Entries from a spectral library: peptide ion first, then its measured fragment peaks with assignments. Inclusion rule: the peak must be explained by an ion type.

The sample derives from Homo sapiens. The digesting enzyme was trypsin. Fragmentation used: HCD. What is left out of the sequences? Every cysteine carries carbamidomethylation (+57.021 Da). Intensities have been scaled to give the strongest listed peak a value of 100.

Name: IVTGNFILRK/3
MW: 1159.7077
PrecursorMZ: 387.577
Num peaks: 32
120.08 36 Imm-F
129.10 14 y1-H2O
130.09 7 y1-NH3
131.08 13 int TG-CO
147.11 14 y1
159.08 25 int TG
172.07 6 int GN
173.13 22 int VT-CO
183.11 3 int VT-H2O
185.17 100 a2
201.12 15 int VT
213.16 23 b2
234.12 8 int NF-CO
255.11 3 int TGN-H2O
262.12 4 int NF
270.19 6 int LR
273.12 24 int TGN
286.19 3 y2-NH3
303.21 15 y2
319.14 4 int GNF
399.27 5 y3-NH3
416.30 49 y3
420.19 9 int TGNF
512.36 3 y4-NH3
529.38 45 y4
676.45 33 y5
773.47 5 y6-NH3
790.49 19 y6
830.49 11 y7-NH3
847.52 39 y7
931.55 4 y8-NH3
948.57 13 y8
P(correct): 99%